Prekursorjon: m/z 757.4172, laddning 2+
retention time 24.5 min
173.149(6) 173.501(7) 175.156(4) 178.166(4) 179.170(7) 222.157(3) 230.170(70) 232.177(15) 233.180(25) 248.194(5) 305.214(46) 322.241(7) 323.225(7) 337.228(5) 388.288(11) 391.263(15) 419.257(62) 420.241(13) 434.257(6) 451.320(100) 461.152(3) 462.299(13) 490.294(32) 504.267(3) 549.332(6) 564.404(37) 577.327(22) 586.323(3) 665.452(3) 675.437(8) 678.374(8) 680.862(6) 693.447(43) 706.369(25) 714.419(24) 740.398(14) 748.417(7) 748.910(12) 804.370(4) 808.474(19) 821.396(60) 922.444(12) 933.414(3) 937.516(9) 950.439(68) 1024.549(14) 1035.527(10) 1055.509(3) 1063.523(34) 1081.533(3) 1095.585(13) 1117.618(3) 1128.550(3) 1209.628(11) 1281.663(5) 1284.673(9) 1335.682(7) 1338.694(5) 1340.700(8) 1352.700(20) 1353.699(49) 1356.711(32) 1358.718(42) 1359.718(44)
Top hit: [TMTpro]-NASEDEIK[TMTpro]
Estimated probability: 99%
Elemental formula: C52[13C]14H110N12[15N]4O23 | Calculated mass: 1512.8281 Da | Error: -5.4 ppm | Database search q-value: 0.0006 | Observed mass: 1512.820 Da
Interpreted peaks: cleaved tag (305.214) | a(1) (391.263) | b(1) (419.257) | y(1) (451.320) | internal SEDE (461.152) | a(2) (462.299) | b(2) (490.294) | y(6)-17^2 (504.267) | a(3) (549.332) | y(2) (564.404) | b(3) (577.327) | y(3)-18 (675.437) | a(4) (678.374) | y(3) (693.447) | b(4) (706.369) | p-18^2 (748.417) | p-17^2 (748.910) | b(5)-17 (804.370) | y(4) (808.474) | b(5) (821.396) | a(6) (922.444) | b(6)-17 (933.414) | y(5) (937.516) | b(6) (950.439) | y(6) (1024.549) | a(7) (1035.527) | b(7) (1063.523) | y(7) (1095.585)

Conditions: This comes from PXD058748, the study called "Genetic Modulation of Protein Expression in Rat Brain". The sample was prepared from Rattus norvegicus. Recorded for this sample: material: whole brain. Proteolytic enzyme: trypsin. Spectra were acquired by HCD fragmentation; the instrument was Orbitrap Fusion.